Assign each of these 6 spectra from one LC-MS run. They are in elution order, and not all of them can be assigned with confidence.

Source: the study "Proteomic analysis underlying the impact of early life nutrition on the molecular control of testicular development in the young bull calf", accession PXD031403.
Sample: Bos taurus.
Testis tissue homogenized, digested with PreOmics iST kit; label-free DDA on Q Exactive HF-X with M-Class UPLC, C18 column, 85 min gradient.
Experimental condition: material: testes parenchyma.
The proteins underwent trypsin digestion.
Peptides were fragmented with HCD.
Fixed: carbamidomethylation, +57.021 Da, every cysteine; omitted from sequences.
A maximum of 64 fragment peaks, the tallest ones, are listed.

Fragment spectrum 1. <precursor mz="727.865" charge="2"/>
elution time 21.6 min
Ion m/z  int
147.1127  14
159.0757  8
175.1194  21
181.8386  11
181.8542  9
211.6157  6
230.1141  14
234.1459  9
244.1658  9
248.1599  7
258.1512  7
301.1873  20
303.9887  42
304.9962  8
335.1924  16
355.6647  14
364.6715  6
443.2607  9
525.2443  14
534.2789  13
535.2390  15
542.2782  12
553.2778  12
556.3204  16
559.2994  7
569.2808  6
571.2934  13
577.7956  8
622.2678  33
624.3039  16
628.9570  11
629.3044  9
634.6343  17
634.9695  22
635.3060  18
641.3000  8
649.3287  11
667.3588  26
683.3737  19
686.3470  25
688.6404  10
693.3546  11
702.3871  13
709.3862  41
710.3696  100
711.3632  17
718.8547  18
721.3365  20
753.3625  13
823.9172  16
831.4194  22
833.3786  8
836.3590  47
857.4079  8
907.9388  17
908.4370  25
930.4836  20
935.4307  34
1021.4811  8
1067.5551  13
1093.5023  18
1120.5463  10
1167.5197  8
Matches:
#1 SAAASHVEGPGGVSTK (0.99)
Calculated mass: 1453.7161 Da
Bonds covered: 11 of 15
From protein: Zinc finger protein 512 (ZNF512, A4FV61)
Position in protein: 85-100
Peak identities: 147.11 [y1+], 159.08 [b2+], 230.11 [b3+], 248.16 [y2+], 335.19 [y3+], 525.24 [b6+], 534.28 [y11++], 569.28 [y12-NH3++], 577.80 [y12++], 624.30 [b7+], 702.39 [y8+], 718.85 [precursor-H2O++], 753.36 [b8+], 831.42 [y9+], 930.48 [y10+], 1021.48 [b12+], 1067.56 [y11+], 1120.55 [b13+]

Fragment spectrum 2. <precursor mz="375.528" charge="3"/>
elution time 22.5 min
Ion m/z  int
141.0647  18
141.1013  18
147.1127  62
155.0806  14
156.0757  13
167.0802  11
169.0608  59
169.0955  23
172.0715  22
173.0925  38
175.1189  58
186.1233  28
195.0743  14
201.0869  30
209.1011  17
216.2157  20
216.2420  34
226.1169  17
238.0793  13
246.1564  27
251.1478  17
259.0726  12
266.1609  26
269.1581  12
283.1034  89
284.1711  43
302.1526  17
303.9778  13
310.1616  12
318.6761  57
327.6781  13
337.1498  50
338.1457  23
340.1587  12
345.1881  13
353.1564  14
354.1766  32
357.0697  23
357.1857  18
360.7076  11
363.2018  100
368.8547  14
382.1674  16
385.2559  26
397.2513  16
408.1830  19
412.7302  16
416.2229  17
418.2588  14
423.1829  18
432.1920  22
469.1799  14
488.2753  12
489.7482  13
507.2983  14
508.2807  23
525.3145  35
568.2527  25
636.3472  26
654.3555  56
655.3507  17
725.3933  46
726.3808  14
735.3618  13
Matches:
#1 EGNVAEQLHK (0.99)
Calculated mass: 1123.5622 Da
Bonds covered: 7 of 9
Peak identities: 147.11 [y1+], 169.06 [b2-H2O+], 172.07 [internal GN], 173.09 [internal AE-CO], 201.09 [internal AE], 251.15 [internal LH], 266.16 [y2-H2O+], 283.10 [b3-H2O+], 284.17 [y2+], 318.68 [y5-H2O++], 327.68 [y5++], 363.20 [y6++], 382.17 [b4-H2O+], 397.25 [y3+], 412.73 [y7++], 489.75 [y9-NH3++], 508.28 [y4-NH3+], 525.31 [y4+], 636.35 [y5-H2O+], 654.36 [y5+], 725.39 [y6+]

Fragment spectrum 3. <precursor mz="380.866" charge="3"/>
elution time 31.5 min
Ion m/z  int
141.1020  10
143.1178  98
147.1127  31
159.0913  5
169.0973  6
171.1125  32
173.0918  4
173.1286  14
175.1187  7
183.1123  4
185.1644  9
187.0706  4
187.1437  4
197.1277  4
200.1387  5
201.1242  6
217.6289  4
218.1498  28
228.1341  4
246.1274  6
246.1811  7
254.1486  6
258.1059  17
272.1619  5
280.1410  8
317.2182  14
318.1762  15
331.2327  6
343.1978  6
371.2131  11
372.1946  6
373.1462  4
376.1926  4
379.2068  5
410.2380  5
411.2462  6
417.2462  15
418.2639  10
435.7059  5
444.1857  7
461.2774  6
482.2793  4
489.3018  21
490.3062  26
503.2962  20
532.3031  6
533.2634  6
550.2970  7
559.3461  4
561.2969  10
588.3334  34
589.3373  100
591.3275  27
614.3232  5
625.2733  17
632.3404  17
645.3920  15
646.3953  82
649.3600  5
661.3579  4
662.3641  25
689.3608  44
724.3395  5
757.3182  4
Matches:
#1 AAHVMDVVGNK (0.90)
Calculated mass: 1139.5757 Da
Bonds covered: 6 of 10
From protein: Acyl-CoA dehydrogenase family member 10 (LOC511425, A0AAA9TJ26)
Position in protein: 1039-1049
Peak identities: 147.11 [y1+], 280.14 [b3+], 318.18 [y3+], 379.21 [b4+], 417.25 [y4+], 625.27 [b6+], 724.34 [b7+]

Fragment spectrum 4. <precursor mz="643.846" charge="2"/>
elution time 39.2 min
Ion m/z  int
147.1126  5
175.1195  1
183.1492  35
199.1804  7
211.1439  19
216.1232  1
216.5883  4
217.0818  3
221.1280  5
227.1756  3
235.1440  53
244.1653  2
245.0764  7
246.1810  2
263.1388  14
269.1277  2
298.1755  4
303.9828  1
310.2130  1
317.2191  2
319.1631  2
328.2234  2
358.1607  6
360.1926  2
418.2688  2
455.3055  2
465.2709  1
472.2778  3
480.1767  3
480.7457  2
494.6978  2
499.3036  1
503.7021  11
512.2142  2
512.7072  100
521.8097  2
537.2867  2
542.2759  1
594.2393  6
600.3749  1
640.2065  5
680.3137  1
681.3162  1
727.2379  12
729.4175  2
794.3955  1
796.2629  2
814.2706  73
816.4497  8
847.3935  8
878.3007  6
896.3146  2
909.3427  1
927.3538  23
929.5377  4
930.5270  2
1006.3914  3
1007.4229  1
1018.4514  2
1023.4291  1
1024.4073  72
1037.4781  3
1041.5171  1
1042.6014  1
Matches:
#1 DELLSEKPEVK (0.90)
Calculated mass: 1285.6765 Da
Bonds covered: 8 of 10
From protein: Nuclear factor 1 (NFIA, F6QM28)
Position in protein: 81-91
Peak identities: 147.11 [y1+], 217.08 [a2+], 245.08 [b2+], 246.18 [y2+], 358.16 [b3+], 465.27 [y8++], 472.28 [y4+], 521.81 [y9++], 600.37 [y5+], 729.42 [y6+], 816.45 [y7+], 929.54 [y8+], 1041.52 [b9+], 1042.60 [y9+]

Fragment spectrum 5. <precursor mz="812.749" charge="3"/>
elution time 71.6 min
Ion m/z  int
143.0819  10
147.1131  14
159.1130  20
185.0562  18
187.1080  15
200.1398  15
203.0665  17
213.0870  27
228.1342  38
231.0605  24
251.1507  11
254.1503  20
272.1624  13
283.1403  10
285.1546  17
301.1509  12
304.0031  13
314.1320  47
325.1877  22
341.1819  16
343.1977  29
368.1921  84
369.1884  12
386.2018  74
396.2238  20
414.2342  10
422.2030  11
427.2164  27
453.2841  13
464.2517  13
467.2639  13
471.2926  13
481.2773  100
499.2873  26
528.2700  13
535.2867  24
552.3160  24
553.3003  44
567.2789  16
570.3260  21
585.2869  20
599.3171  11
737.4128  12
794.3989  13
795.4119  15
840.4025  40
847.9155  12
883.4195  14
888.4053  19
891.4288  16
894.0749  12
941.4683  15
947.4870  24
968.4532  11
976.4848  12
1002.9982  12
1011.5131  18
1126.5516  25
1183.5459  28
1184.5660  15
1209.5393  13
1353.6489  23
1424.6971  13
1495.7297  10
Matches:
#1 AAASLAAVSGAAAAGLGSAQPAEMGAHK (0.99)
Calculated mass: 2435.2227 Da
Bonds covered: 13 of 27
From protein: Interferon regulatory factor 2 binding protein 2 (IRF2BP2, G3MXD0)
Position in protein: 210-237
Peak identities: 143.08 [b2+], 147.11 [y1+], 228.13 [internal GLG], 254.15 [internal ASL-H2O], 272.16 [internal ASL], 283.14 [b4-H2O+], 285.15 [internal AAAA], 301.15 [b4+], 343.20 [internal AASL], 368.19 [internal AQPA], 396.22 [b5-H2O+], 414.23 [b5+], 467.26 [b6-H2O+], 840.40 [y8+], 847.92 [y19++], 891.43 [y20++], 968.45 [y9+], 976.48 [y22++], 1003.00 [y23-H2O++], 1183.55 [y12+], 1353.65 [y14+], 1424.70 [y15+], 1495.73 [y16+]

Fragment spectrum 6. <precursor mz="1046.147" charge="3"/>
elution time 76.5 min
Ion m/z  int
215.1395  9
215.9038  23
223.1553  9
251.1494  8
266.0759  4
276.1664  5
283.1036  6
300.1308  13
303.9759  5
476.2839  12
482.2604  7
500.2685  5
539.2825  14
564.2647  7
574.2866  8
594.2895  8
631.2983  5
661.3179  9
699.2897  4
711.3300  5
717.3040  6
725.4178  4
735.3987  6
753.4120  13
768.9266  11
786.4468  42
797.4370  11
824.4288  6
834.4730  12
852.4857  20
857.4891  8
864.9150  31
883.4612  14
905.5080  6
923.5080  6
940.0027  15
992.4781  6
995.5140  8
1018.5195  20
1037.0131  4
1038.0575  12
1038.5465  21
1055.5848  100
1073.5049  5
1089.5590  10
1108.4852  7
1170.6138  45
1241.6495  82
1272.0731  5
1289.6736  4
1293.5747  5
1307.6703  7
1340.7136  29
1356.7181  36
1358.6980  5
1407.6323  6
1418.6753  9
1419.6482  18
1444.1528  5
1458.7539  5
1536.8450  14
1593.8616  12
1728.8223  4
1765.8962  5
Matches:
#1 HIDIDPNNAHILDGNATDLQAECDAFEK (0.60)
#2 other (0.40)
Peak identities: 223.16 [a2+], 251.15 [b2+], 564.26 [b10++], 594.29 [b5+], 1272.07 [y23++]
Apparently also in the isolation window: TLLGDGPVVADPTAPNVTVTR (2+), giving 215.14 [b2+], 276.17 [y2+], 476.28 [y4+], 500.27 [b5+], 753.41 [b8+], 786.45 [y7+], 852.49 [b9+], 857.49 [y8+], 1038.55 [b11+], 1055.58 [y10+], 1170.61 [y11+], 1241.65 [y12+], 1340.71 [y13+], 1536.85 [y15+], 1593.86 [y16+]